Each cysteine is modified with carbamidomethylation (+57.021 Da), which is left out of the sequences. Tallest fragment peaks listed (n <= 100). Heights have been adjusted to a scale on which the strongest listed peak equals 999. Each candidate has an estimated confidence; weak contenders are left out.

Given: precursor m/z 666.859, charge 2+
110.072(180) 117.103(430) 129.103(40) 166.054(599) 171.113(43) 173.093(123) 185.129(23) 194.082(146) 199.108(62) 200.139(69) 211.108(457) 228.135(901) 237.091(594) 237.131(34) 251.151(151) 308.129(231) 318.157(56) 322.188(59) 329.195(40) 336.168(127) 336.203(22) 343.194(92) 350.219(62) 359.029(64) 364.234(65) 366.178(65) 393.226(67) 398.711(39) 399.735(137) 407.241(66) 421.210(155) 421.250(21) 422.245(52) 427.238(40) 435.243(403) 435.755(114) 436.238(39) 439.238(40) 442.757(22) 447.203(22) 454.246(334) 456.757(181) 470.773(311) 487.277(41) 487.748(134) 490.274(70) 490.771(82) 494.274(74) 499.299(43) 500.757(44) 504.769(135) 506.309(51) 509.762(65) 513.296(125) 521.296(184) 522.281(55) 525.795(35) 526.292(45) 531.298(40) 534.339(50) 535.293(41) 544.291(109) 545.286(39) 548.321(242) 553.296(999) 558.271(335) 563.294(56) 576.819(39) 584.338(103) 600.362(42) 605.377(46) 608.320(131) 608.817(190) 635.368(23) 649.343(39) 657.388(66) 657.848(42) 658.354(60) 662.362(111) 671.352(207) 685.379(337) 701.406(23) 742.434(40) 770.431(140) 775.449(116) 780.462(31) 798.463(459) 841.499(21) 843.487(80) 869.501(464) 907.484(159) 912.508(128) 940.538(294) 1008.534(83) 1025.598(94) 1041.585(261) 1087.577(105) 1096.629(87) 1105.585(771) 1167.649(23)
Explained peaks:
| m/z | ion |
|---|---|
| 166.054 | y(1) +M[Oxidation] |
| 237.091 | y(2) +A |
| 308.129 | y(3) +A |
| 421.210 | y(4) +L |
| 558.271 | y(5) +H |
| 671.352 | y(6) +I |
| 770.431 | y(7) +V |
| 907.484 | y(8) +H |
| 454.246 | y(8)^2 |
| 1008.534 | y(9) +T |
| 504.769 | y(9)^2 |
| 1105.585 | y(10) +P |
| 553.296 | y(10)^2 |
| 228.135 | b(2) +VQ |
| 563.294 | b(5) +PTH |
| 662.362 | b(6) +V |
| 775.449 | b(7) +I |
| 912.508 | b(8) +H |
| 456.757 | b(8)^2 |
| 1025.598 | b(9) +L |
| 513.296 | b(9)^2 |
| 1096.629 | b(10) +A |
| 584.338 | b(11)^2 +A |
| 173.093 | y(2)-CH4SO |
| 494.274 | y(5)-CH4SO |
| 843.487 | y(8)-CH4SO |
| 422.245 | y(8)-CH4SO^2 |
| 1041.585 | y(10)-CH4SO |
| 1087.577 | y(10)-H2O |
| 521.296 | y(10)-CH4SO^2 |
| 544.291 | y(10)-H2O^2 |
| 608.320 | y(11)-H2O^2 |
| 608.817 | y(11)-NH3^2 |
| 211.108 | b(2)-NH3 |
| 545.286 | b(5)-H2O |
| 200.139 | a(2) |
| 171.113 | int PT-CO |
| 185.129 | int LA |
| 199.108 | int PT |
| 251.151 | int IH |
| 318.157 | int PTH-H2O |
| 322.188 | int HLA |
| 336.168 | int PTH |
| 350.219 | int HVI |
| 364.234 | int IHL |
| 393.226 | int HLAA |
| 487.277 | int HVIH |
| 548.321 | int PTHVI |
| 685.379 | int PTHVIH |
| 110.072 | imm(H) |
Top hit: VQPTHVIHLAAM[Oxidation]
Confidence: near certain, 99%
Other candidates: none
Mods: oxidation on M12
Molecular formula: C59H97N17O16S
Monoisotopic mass: 1331.7020 Da
Explained intensity: 68%
Species: Homo sapiens
Order taken from the database: V1-Q2

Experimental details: The sample material stems from Homo sapiens. Fragmentation = HCD.